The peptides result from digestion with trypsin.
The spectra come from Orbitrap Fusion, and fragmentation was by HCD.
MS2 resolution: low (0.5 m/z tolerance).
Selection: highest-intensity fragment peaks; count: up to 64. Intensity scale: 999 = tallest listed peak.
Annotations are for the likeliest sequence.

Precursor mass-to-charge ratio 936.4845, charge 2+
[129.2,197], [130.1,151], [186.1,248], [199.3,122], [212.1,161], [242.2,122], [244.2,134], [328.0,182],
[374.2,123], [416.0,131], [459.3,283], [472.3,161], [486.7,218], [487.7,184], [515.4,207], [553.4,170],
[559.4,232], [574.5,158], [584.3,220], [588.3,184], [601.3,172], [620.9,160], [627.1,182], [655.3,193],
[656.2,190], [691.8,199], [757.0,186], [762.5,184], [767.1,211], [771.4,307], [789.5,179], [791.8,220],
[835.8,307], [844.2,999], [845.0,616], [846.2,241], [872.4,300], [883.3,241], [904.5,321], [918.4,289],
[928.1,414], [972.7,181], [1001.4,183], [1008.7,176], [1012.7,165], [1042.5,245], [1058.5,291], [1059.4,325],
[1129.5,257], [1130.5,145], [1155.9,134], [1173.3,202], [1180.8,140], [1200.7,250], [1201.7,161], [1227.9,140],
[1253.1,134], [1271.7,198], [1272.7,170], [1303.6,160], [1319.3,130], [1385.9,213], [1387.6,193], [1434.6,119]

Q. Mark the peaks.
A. 459.3 -> y4, 574.5 -> y5 +D, 872.4 -> y8 +ANL, 472.3 -> y9^2 +A, 1058.5 -> y10 +D, 1129.5 -> y11 +A, 1200.7 -> y12 +A, 1271.7 -> y13 +A, 767.1 -> y15^2 +FN, 844.2 -> y17^2 +PG, 186.1 -> b2 +AN, 601.3 -> b6, 771.4 -> b16^2, 242.2 -> y2-H2O, 584.3 -> b6-NH3, 655.3 -> b7-NH3, 1130.5 -> y11+i, 1201.7 -> y12+i, 1272.7 -> y13+i

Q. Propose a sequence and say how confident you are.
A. {"ANPGFNAAADAANLDKAIK": "99%"}

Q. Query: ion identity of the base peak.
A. The ion observed at m/z 844.2 is y17^2. It represents the last 17 residues (PGFNAAADAANLDKAIK), charge 2+.

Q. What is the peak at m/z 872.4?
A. The peak at m/z 872.4 is y8: the last 8 residues (ANLDKAIK), charge 1+.